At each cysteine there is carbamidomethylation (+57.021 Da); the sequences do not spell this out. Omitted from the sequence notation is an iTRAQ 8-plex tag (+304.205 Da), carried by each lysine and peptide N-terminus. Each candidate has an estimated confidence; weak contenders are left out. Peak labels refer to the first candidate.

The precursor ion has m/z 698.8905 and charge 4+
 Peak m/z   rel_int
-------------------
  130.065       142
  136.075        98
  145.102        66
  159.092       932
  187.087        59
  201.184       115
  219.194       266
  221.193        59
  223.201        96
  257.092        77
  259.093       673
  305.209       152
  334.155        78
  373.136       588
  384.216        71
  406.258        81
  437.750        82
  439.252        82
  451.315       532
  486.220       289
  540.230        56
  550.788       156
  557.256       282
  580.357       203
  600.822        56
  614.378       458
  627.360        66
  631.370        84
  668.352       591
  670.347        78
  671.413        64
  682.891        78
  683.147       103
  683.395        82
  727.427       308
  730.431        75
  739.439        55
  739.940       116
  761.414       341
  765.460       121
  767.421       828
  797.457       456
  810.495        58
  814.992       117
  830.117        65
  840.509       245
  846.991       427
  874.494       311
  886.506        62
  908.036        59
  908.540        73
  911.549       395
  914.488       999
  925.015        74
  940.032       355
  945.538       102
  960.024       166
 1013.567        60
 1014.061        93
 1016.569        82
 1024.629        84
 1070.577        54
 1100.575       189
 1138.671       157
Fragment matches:
451.315	y1 +K
614.378	y2 +Y
761.414	y3 +M[Oxidation]
874.494	y4 +L
437.750	y4++
945.538	y5 +A
739.940	y7++ +KT
797.457	y8++ +D
846.991	y9++ +V
940.032	y10++ +W
1013.567	y11++ +F
406.258	b1 +T
668.352	b3 +FD
767.421	b4 +V
914.488	b5 +F
1100.575	b6 +W
960.024	b11++
1016.569	b12++ +L
810.495	y4-CH4SO
765.460	y8-CH4SO++
814.992	y9-CH4SO++
908.036	y10-CH4SO++
682.891	prec-CH4SO++++
334.155	internal-FW
136.075	immonium Y
159.092	immonium W
305.209	tag ion
683.147	prec-CH4SO++++ M+1
683.395	prec-CH4SO++++ M+2
908.540	y10-CH4SO++ M+1
1014.061	y11++ M+1
Candidate peptides:
- TFDVFWVDKTALM[Oxidation]YK (confident, 99%)
Mods: oxidation on M13
Elemental formula: C111[13C]21H202N27[15N]3O33S
Precursor mass error: -2.1 ppm
Explained intensity: 61%
Protein: Uncharacterized protein (PTTT1_LOCUS40658, A0A8J9TC47)
Position in protein: 51-65
Protein's organism: Phaeodactylum tricornutum
Observed mass: 2791.533 Da

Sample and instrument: Species: Phaeodactylum tricornutum. The sample was digested using trypsin. Mass spectrometer used: LTQ Orbitrap Velos.